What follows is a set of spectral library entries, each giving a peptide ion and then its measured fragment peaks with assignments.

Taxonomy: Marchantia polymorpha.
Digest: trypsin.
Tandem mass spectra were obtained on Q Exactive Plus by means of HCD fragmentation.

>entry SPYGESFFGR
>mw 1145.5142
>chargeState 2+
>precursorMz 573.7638
peak;Product m/z;Relative intensity;annotation
1;799.371;100;y7
2;136.076;80;Y immonium
3;962.434;75;y8
4;157.097;58;a2
5;185.092;46;b2
6;613.309;33;y5
7;530.248;29;y9(2+)
8;233.128;22;int. PY-28
9;742.351;19;y6
10;624.293;16;
11;120.081;13;F immonium
12;129.102;12;
13;175.118;12;y1
14;526.275;10;y4
15;102.055;9;E immonium
16;379.208;8;y3
17;261.123;8;int. PY
18;330.143;8;b3-18
19;232.140;7;y2
20;348.155;6;b3
21;147.112;6;
22;221.091;5;int. YG
23;110.072;5;
24;781.365;5;y7-18
25;143.117;5;
26;157.133;5;
27;199.180;5;
28;724.347;5;
29;723.358;5;
30;215.139;4;
31;405.175;4;b4
32;537.263;4;
33;204.134;4;
34;106.938;4;
35;665.325;4;
36;318.145;4;int. PYG
37;217.082;3;int. ES
38;362.182;3;y3-17
39;447.189;3;int. PYGE
40;130.086;3;
ID confidence: near certain

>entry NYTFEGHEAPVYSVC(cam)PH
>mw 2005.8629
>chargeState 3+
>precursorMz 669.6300
peak;Product m/z;Relative intensity;annotation
1;136.075;100;Y immonium
2;250.118;93;a2
3;253.129;84;y2
4;156.076;49;y1
5;199.180;40;
6;762.321;36;y6
7;235.118;34;y2-18
8;110.071;33;H immonium
9;183.113;32;
10;599.260;30;y5
11;129.102;29;
12;413.158;29;y3
13;959.475;28;
14;278.113;25;b2
15;958.446;24;y8
16;227.174;22;
17;917.341;22;
18;120.080;21;F immonium
19;200.139;19;
20;147.112;19;
21;1030.438;18;
22;772.323;17;
23;169.133;16;
24;629.338;16;
25;175.119;16;
26;233.091;16;
27;1049.437;15;b9
28;865.367;15;
29;101.071;15;
30;512.228;13;y4
31;146.059;13;
32;102.055;13;E immonium
33;629.832;13;
34;701.282;12;
35;605.245;12;
36;130.086;11;
37;490.266;10;
38;244.165;10;
39;1029.467;10;
40;600.247;10;
ID confidence: near certain

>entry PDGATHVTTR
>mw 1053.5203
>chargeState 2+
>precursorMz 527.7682
peak;Product m/z;Relative intensity;annotation
1;842.449;100;y8
2;957.471;84;y9
3;421.726;71;y8(2+)
4;714.389;65;y6
5;377.212;62;y3
6;613.341;61;y5
7;175.119;58;y1
8;518.760;57;prec-18(2+)
9;129.102;57;
10;479.240;56;y9(2+)
11;476.284;42;y4
12;120.081;38;
13;136.075;38;
14;213.087;37;b2
15;185.092;36;a2
16;110.071;36;H immonium
17;270.108;35;b3
18;341.146;25;b4
19;478.259;23;
20;102.055;20;
21;307.175;20;y5(2+)
22;579.252;18;b6
23;147.113;17;
24;272.172;17;
25;143.117;17;
26;785.425;16;y7
27;313.149;15;a4
28;357.697;15;y6(2+)
29;424.181;14;b5-18
30;414.200;14;
31;510.316;14;
32;233.164;14;
33;618.279;13;
34;101.071;13;
35;678.316;13;b7
36;793.275;12;
37;130.086;12;
38;488.253;11;
39;213.159;11;
40;482.185;11;
ID confidence: near certain